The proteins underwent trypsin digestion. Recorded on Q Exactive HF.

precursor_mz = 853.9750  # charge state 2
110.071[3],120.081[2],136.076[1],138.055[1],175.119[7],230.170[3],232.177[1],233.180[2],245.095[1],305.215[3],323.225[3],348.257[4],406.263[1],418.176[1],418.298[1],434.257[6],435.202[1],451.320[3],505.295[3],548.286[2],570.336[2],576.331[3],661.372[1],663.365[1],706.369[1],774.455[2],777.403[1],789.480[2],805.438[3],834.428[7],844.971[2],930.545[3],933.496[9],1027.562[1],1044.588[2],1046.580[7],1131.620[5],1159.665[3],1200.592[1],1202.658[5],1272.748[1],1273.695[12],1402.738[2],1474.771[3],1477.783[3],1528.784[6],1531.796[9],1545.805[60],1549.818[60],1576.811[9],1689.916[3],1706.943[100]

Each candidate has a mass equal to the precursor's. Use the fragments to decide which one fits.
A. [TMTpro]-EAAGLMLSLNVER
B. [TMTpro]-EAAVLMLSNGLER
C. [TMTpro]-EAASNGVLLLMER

Answer: C ([TMTpro]-EAASNGVLLLMER).

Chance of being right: 99%
Fragment annotation: 175.119 is y1, 305.215 is tag ion, 406.263 is a1, 418.176 is y3-NH3, 434.257 is b1, 435.202 is y3, 505.295 is b2, 548.286 is y4, 576.331 is b3, 661.372 is y5, 663.365 is b4, 774.455 is y6, 777.403 is b5, 834.428 is b6, 844.971 is parent-H2O²⁺, 930.545 is y8, 933.496 is b7, 1027.562 is y9-NH3, 1044.588 is y9, 1046.580 is b8, 1131.620 is y10, 1159.665 is b9, 1202.658 is y11, 1272.748 is b10, 1273.695 is y12, 1706.943 is parent